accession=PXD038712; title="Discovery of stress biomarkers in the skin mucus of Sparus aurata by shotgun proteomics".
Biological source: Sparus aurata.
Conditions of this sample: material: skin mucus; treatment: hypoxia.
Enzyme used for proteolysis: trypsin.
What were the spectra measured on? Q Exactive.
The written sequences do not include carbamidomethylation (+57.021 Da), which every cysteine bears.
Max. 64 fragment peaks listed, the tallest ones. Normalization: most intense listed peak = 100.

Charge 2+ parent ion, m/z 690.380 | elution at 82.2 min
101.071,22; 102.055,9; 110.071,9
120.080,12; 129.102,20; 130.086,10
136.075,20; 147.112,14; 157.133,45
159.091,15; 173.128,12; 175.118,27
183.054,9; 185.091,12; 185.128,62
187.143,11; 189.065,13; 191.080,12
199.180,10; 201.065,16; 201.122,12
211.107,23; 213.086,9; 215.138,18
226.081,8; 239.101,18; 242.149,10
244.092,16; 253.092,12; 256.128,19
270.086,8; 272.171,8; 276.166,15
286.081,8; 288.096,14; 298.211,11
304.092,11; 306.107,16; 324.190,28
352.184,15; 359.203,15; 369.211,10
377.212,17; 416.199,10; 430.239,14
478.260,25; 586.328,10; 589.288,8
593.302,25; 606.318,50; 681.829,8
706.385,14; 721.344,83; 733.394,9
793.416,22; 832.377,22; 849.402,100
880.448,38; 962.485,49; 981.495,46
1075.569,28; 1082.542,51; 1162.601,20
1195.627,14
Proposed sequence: ALLTTSSLYASPR
Assignment confidence: 0.99
Modified residues: none; Protein: Synaptojanin-1 (SYNJ1, A0A671WL57); Residues: 497-509; Organism: Sparus aurata; Precursor neutral mass: 1378.745 Da; Residues whose order the peaks leave open: A1-L2
Assigned peaks: imm Y 136.075, a_2 157.133, y_1 175.118, b_2 185.128, int ASP 256.128, y_2 272.171, b_3 298.211, y_3 359.203, y_4 430.239, y_5 593.302, y_6 706.385, y_7 793.416, y_8 880.448, y_9 981.495, y_10 1082.542, y_11 1195.627